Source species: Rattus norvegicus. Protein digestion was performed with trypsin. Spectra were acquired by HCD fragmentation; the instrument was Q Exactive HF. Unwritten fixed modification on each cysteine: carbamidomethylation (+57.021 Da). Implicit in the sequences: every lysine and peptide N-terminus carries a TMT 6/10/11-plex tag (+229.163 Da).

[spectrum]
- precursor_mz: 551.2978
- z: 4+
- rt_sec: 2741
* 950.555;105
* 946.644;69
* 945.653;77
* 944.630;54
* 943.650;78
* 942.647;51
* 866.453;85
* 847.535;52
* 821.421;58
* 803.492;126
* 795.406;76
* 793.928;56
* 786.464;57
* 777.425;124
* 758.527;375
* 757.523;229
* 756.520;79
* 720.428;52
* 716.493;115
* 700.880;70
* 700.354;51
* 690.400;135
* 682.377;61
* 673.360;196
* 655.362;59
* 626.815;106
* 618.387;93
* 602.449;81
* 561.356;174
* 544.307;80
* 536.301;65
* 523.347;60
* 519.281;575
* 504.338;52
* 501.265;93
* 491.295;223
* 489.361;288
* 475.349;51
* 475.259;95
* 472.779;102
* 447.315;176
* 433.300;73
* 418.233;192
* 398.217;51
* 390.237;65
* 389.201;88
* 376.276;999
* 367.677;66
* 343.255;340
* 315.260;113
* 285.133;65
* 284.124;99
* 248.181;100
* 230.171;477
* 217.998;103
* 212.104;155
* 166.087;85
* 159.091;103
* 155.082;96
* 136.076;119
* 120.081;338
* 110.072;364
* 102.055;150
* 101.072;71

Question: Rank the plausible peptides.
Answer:
1) GMTPGEAEIHFLENAK [0.99]

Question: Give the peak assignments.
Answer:
immonium E	102.055
immonium H	110.072
immonium F	120.081
internal PG	155.082
intact tag	230.171
internal PGE	284.124
internal HF	285.133
y1+	376.276
a2+	390.237
internal IHF	398.217
b2+	418.233
y2+	447.315
b3-H2O+	501.265
b3+	519.281
y7++	544.307
y3+	561.356
b10++	626.815
b5+	673.360
y4+	690.400
b11++	700.354
y5-NH3+	786.464
y12++	793.928
y5+	803.492
b13++	821.421
y6+	950.555

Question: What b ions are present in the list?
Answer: b2, b3, b5, b10, b11 and b13.

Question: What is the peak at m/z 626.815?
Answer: Identity of m/z 626.815: b10++ - the first 10 residues (GMTPGEAEIH), charge 2+.